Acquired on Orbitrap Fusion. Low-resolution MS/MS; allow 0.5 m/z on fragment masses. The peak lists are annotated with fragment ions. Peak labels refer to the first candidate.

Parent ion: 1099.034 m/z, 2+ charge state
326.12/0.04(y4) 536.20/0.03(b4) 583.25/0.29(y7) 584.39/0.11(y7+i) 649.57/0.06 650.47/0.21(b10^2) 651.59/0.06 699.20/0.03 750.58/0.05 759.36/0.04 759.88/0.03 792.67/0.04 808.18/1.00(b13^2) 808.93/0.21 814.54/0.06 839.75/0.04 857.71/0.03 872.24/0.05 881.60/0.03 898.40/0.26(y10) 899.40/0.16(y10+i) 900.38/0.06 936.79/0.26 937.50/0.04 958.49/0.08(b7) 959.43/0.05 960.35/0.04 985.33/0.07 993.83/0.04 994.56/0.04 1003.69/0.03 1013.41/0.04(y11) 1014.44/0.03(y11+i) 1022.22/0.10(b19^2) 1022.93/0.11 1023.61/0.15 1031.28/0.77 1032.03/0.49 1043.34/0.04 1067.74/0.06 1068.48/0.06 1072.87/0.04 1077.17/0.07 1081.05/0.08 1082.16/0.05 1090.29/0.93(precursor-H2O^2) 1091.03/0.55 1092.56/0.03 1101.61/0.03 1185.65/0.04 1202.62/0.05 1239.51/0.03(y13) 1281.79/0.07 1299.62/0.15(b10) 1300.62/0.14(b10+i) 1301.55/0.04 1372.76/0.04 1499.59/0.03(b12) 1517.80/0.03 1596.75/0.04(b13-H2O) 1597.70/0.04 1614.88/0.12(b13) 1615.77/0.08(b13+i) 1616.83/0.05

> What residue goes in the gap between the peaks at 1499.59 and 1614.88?
The interval measures 115.29 and matches aspartate (D), residue mass 115.03.

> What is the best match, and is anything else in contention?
{"R(+10)LQQQQR(+10)PEDAEDGAEGGGK(+8)": "high"}

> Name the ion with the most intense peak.
Ion: b13^2. m/z: 808.18. Corresponds to the first 13 residues (RLQQQQRPEDAED), charge 2+.